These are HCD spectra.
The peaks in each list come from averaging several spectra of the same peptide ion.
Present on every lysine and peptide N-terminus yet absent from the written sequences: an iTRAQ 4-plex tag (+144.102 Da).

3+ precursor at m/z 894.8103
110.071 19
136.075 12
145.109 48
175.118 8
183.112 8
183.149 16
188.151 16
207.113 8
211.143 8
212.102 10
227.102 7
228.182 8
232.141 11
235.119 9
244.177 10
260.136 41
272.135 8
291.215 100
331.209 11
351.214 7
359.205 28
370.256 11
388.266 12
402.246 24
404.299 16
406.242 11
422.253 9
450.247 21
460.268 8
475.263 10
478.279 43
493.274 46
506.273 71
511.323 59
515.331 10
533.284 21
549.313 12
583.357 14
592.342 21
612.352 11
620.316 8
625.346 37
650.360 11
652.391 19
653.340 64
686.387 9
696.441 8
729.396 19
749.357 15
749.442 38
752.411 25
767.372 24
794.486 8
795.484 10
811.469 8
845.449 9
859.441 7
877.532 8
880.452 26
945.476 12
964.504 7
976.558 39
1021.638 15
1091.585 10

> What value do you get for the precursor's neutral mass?
2681.409 Da, found by subtracting 1.00728 from the m/z and multiplying the difference by 3.

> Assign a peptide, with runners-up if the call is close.
SFATSELISTMFSDKPHIINR
Reliability: 99%

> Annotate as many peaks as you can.
y(1) 175.12
y(3) 402.25
y(4) 515.33
y(5) 652.39
y(6) 749.44
y(7) 1021.64
y(7)^2 511.32
y(9)^2 612.35
y(13)^2 845.45
b(1) 232.14
b(3) 450.25
b(6) 767.37
b(7) 880.45
y(2)-17 272.14
b(4)-18 533.28
b(5)-18 620.32
b(6)-18 749.36
a(2) 351.21
a(3) 422.25
SDK internal 475.26
HIIN internal 478.28
imm(H) 110.07
whole tag 145.11

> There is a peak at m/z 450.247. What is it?
For m/z 450.247, the assignment is b(3): the first 3 residues (SFA), charge 1+.

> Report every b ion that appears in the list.
b1, b3, b6 and b7.